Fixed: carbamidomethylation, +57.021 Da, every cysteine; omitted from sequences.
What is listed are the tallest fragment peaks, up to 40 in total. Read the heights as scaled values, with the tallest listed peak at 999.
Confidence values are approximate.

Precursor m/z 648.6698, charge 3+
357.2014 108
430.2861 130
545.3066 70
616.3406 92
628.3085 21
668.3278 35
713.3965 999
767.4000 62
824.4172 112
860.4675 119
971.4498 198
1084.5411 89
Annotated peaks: 357.20 [y7(2+)], 545.31 [y5], 616.34 [y6], 668.33 [b6], 713.40 [y7], 767.40 [b7], 824.42 [b8], 860.47 [y8], 971.45 [b9], 1084.54 [b10]
Peptide: LLDDPNVGM(+15.99)LFPADAIAR, toss-up or LLDDPNVGM(+15.99)IFPADAIAR, toss-up
Mass alone cannot separate the I and L versions.

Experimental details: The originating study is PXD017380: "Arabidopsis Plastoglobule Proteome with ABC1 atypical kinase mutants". Species sampled: Arabidopsis thaliana. Recorded for this sample: strain: Col-0; time: 2.5 weeks growth; medium: soil, 16 hour photoperiod. enzyme=trypsin. Spectra from Q Exactive.